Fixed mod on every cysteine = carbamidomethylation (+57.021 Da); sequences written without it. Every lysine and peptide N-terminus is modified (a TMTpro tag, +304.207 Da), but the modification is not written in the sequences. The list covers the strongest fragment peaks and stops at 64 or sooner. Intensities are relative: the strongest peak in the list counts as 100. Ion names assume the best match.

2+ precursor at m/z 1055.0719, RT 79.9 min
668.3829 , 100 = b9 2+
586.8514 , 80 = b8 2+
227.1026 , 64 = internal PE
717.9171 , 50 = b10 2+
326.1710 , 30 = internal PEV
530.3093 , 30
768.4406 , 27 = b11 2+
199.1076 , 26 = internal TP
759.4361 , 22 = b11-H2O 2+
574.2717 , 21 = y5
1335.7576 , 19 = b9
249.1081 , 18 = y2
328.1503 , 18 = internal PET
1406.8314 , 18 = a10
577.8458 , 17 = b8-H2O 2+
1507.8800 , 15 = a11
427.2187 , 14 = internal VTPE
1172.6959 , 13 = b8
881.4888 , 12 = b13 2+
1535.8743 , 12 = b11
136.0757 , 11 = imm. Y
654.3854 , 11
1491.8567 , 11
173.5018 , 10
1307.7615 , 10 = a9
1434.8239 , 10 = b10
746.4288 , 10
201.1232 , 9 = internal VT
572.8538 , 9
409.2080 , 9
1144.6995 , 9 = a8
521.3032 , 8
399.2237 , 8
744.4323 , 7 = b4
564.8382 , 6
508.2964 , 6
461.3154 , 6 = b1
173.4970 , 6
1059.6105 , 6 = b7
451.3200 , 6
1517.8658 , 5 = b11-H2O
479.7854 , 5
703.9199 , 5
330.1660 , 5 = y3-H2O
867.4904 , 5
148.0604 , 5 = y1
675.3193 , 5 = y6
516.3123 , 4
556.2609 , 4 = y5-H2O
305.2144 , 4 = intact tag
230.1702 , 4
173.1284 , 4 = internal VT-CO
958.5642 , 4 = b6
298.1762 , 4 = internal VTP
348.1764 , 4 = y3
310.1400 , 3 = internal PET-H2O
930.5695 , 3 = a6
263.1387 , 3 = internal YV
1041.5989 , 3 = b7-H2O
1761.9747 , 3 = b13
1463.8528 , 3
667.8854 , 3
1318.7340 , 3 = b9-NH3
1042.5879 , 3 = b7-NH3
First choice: RGPETLTLYVTPEVTE
Match probability: 0.99
Mods: only the fixed ones | Mass error: -1.6 ppm | Intensity explained: 82% | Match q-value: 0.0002 | Order not shown by the fragments: G2-E4, T5-L6, P12-E13

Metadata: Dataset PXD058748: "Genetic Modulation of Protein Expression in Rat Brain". Species: Rattus norvegicus. Recorded for this sample: material: whole brain. The protease used was trypsin. Acquisition details: instrument Orbitrap Fusion, fragmentation HCD.